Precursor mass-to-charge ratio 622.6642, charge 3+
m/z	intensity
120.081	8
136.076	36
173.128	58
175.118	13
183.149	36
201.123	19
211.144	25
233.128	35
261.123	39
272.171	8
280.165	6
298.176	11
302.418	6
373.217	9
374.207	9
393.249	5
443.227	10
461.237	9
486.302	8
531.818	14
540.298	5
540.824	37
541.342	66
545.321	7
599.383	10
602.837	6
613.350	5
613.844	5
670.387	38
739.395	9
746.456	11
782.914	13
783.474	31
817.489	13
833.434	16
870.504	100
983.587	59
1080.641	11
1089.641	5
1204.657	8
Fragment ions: 173.128 a2 | 201.123 b2 | 833.434 y14++ | 782.914 y13++ | 817.489 y7 | 175.118 y1 | 746.456 y6 | 599.383 y5 | 739.395 y12++ | 373.217 y3 | 272.171 y2 | 1204.657 y10 | 120.081 immonium F | 486.302 y4 | 545.321 y9++ | 602.837 y10++ | 1089.641 y9
Call: SLTSC[Carbamidomethyl]LDSK[Carbamidomethyl]AFLLTPR - favoured, 75%

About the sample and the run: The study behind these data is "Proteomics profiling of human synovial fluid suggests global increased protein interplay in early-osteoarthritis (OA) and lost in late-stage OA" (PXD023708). Species: Homo sapiens. Proteins were cut into peptides with trypsin. MS/MS on Q Exactive HF-X, fragmentation by HCD.